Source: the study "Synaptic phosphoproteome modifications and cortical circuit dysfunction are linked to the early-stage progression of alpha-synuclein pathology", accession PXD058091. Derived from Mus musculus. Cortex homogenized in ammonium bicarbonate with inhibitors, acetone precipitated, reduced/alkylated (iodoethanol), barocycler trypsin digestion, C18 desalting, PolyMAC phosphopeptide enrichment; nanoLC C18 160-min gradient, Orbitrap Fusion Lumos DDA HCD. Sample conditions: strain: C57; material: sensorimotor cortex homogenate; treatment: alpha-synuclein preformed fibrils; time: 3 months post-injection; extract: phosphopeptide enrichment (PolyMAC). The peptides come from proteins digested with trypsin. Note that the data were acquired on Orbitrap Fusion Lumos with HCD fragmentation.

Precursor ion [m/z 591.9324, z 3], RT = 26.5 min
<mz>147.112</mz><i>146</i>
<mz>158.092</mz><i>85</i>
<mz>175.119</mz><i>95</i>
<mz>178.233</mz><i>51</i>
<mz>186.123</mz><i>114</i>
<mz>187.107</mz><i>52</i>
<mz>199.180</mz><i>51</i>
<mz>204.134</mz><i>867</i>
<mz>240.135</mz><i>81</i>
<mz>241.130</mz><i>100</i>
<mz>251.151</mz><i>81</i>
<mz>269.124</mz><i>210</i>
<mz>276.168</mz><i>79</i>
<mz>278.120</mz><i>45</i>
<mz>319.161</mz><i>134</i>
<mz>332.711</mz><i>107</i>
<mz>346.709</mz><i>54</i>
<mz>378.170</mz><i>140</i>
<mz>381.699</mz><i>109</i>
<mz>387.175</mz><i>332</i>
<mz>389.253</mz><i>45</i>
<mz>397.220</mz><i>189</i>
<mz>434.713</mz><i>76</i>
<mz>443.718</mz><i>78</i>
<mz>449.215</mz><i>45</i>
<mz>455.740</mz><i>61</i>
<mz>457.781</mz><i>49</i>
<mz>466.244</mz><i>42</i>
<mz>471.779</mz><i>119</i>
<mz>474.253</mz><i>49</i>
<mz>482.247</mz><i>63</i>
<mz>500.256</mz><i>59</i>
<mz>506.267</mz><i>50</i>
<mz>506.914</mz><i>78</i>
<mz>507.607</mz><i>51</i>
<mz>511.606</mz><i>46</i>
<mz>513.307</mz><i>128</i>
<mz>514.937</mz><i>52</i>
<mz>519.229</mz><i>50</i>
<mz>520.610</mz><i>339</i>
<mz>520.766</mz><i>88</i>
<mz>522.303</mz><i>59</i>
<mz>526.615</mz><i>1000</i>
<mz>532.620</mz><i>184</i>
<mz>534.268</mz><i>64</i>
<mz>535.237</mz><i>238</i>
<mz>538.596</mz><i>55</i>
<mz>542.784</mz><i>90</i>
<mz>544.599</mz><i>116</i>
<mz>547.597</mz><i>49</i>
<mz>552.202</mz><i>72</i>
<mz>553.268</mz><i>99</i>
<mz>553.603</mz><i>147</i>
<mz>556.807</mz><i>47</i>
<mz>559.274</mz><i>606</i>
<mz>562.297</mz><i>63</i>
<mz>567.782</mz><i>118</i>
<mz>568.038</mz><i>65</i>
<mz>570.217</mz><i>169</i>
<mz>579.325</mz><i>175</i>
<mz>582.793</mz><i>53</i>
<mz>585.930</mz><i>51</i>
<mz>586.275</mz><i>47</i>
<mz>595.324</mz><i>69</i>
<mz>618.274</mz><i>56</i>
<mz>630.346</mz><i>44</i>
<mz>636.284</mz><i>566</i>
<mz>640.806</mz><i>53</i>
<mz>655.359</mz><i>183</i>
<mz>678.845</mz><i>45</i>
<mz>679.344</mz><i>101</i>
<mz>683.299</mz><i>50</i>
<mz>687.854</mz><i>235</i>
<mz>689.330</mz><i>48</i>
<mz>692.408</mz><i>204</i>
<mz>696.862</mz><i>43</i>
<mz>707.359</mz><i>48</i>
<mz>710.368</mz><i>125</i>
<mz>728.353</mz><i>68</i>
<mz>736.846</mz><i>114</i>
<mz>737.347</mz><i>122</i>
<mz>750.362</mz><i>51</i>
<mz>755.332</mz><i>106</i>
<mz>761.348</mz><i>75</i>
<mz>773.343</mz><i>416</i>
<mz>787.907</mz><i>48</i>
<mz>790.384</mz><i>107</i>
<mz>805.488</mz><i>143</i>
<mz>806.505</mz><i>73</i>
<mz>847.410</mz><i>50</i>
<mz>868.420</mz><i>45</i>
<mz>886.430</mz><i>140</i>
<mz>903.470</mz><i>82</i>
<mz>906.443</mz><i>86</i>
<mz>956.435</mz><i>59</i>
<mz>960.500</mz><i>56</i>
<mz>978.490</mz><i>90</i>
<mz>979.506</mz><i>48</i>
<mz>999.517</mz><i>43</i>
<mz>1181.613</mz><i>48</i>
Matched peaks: 147.112 [y1] | 204.134 [y2] | 319.161 [y3] | 535.237 [y5] | 636.284 [y6] | 773.343 [y7] | 387.175 [y7^2] | 886.430 [y8] | 443.718 [y8^2] | 999.517 [y9] | 500.256 [y9^2] | 556.807 [y10^2] | 186.123 [y2-18] | 187.107 [y2-17] | 618.274 [y6-18] | 755.332 [y7-18] | 378.170 [y7-18^2] | 868.420 [y8-18] | 434.713 [y8-18^2] | 1181.613 [y11-98] | 655.359 [y12-98^2] | 269.124 [b3-98] | 397.220 [b4-98] | 790.384 [b7-98] | 903.470 [b8-98] | 520.766 [b9-98^2] | 736.846 [b13-98^2] | 559.274 [precursor-98^3] | 585.930 [precursor-18^3] | 251.151 [IH internal] | 737.347 [b13-98^2 iso1]
Suggested sequence: GT(ph)QKS(ph)IIIHTSEDGK
Confidence: 99%
PTMs: phosphorylation on T2 and phosphorylation on S5; Calculated mass: 1772.7747 Da; Share of listed intensity explained: 45%; Protein: Cannabinoid receptor 1 (Cnr1, P47746); Protein's organism: Mus musculus; Measured neutral mass: 1772.775 Da; Residues whose order the peaks leave open: G1-S5, S11-E12